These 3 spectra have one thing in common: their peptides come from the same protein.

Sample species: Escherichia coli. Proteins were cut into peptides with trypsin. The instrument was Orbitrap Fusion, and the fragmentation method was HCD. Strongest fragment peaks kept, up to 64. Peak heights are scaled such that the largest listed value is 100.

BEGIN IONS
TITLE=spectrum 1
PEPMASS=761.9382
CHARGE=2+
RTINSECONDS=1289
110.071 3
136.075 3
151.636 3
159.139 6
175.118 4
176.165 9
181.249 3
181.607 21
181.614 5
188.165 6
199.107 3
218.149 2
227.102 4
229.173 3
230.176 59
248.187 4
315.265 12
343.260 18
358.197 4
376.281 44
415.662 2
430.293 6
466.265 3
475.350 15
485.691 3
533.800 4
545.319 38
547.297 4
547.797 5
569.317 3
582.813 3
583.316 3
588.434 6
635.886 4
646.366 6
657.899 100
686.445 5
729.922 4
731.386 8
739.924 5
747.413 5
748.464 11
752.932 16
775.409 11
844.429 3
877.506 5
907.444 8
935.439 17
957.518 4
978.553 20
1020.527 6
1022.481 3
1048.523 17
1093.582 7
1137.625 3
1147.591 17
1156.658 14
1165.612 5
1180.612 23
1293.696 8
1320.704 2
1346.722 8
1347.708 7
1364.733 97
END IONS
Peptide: [+229.1629]-LSDTEC[+57.0215]LVK[+229.1629]
P(correct): 99%
Annotation:
* 376.281 = y1
* 475.350 = y2
* 588.434 = y3
* 748.464 = y4
* 877.506 = y5
* 978.553 = y6
* 1093.582 = y7
* 547.297 = y7^2
* 1180.612 = y8
* 343.260 = b1
* 430.293 = b2
* 545.319 = b3
* 646.366 = b4
* 775.409 = b5
* 935.439 = b6
* 1048.523 = b7
* 1147.591 = b8
* 315.265 = a1
* 747.413 = a5
* 907.444 = a6
* 1020.527 = a7
* 752.932 = parent-H2O^2

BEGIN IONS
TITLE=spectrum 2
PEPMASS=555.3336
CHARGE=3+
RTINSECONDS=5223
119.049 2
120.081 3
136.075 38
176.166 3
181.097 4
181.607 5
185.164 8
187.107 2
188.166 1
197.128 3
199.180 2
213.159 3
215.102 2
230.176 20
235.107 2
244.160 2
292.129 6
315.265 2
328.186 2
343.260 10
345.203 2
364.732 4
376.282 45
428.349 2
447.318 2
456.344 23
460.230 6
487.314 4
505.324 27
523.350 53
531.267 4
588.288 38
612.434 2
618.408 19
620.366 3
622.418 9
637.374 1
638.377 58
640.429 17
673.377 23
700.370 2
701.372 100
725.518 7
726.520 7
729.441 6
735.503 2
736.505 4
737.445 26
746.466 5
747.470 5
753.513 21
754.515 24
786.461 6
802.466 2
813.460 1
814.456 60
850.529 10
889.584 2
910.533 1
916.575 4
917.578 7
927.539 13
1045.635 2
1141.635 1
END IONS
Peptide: [+229.1629]-DDAGLILVDFK[+229.1629]
P(correct): 99%
Annotation:
* 376.282 = y1
* 523.350 = y2
* 638.377 = y3
* 737.445 = y4
* 850.529 = y5
* 345.203 = b1
* 460.230 = b2
* 531.267 = b3
* 588.288 = b4
* 701.372 = b5
* 814.456 = b6
* 927.539 = b7
* 1141.635 = b9
* 620.366 = y3-H2O
* 673.377 = a5
* 786.461 = a6
* 185.164 = internal LV-CO
* 187.107 = internal VD-CO
* 213.159 = internal LV
* 215.102 = internal VD
* 120.081 = imm. F

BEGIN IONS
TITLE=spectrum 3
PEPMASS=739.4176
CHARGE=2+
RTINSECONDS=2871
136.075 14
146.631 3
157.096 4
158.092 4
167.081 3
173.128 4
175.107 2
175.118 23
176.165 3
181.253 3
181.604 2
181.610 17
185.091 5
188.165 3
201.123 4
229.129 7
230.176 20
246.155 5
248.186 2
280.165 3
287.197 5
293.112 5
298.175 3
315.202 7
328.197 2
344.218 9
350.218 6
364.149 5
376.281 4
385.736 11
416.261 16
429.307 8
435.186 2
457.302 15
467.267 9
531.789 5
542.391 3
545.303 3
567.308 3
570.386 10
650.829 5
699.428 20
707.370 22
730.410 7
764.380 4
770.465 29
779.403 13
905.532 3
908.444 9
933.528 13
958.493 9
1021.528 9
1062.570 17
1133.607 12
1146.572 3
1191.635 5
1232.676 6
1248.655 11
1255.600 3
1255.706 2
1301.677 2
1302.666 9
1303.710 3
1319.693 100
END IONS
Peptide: [+229.1629]-GGLIEAYEAVAR
P(correct): 99%
Annotation:
* 175.118 = y1
* 246.155 = y2
* 416.261 = y4
* 545.303 = y5
* 779.403 = y7
* 908.444 = y8
* 1021.528 = y9
* 1191.635 = y11
* 287.197 = b1
* 344.218 = b2
* 457.302 = b3
* 570.386 = b4
* 699.428 = b5
* 770.465 = b6
* 933.528 = b7
* 1062.570 = b8
* 1133.607 = b9
* 1232.676 = b10
* 1303.710 = b11
* 158.092 = y1-NH3
* 229.129 = y2-NH3
* 328.197 = y3-NH3
* 429.307 = a3
* 542.391 = a4
* 905.532 = a7
* 730.410 = parent-H2O^2
* 293.112 = internal YE
* 364.149 = internal EAY
* 435.186 = internal AYEA
* 136.075 = imm. Y

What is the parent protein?
Phosphoribosylaminoimidazole-succinocarboxamide synthase (purC, P0A7D9).

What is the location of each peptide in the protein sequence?
LSDTECLVK (74-82), DDAGLILVDFK (167-177), GGLIEAYEAVAR (219-230).

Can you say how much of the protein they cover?
Of the 237 residues in the protein, the peptides cover 32, or 14%.